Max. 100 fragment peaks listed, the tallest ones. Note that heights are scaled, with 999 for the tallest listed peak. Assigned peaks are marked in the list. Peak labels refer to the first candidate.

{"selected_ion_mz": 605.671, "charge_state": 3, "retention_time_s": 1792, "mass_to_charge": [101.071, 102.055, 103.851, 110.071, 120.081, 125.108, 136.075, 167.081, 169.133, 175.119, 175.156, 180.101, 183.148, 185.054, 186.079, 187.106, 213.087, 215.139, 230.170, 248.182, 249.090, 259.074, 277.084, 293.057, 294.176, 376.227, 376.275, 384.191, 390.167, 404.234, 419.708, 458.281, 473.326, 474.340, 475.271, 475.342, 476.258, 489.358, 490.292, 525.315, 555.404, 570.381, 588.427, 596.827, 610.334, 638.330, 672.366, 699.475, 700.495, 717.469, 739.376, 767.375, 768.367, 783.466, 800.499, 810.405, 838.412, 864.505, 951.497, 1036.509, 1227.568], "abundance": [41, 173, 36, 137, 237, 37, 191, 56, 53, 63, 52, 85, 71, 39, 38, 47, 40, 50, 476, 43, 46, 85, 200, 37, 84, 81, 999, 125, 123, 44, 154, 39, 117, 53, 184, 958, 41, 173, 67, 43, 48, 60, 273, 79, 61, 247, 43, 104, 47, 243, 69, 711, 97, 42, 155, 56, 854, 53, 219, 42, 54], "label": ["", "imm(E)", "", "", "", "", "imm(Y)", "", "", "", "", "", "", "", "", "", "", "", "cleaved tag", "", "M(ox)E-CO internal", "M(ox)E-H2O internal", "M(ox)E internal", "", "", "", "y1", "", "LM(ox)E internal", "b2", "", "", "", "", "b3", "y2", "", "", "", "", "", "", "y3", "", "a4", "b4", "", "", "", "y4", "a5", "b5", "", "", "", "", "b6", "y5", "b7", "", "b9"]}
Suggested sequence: (tmt)-SSAYEALM(ox)EIVK(tmt), probability 99%
Modified residues: a TMT 6/10/11-plex tag on the N-terminus, oxidation on M8 and a TMT 6/10/11-plex tag on K12; Calculated mass: 1813.9901 Da; Matched intensity: 68%; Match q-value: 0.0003; Protein match: Karyopherin subunit beta 1 (KPNB1, A0A8V0ZPQ5); Protein positions: 526-537; Residues whose order the peaks leave open: S1-S2

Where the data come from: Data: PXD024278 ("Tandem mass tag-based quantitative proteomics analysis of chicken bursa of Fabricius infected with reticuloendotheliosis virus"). Species: Gallus gallus. Experimental condition: strain: specific-pathogen-free chicken; material: bursa of Fabricius; fraction: 5. Proteins were proteolysed with trypsin. Spectra were acquired by HCD fragmentation; the instrument was Q Exactive Plus.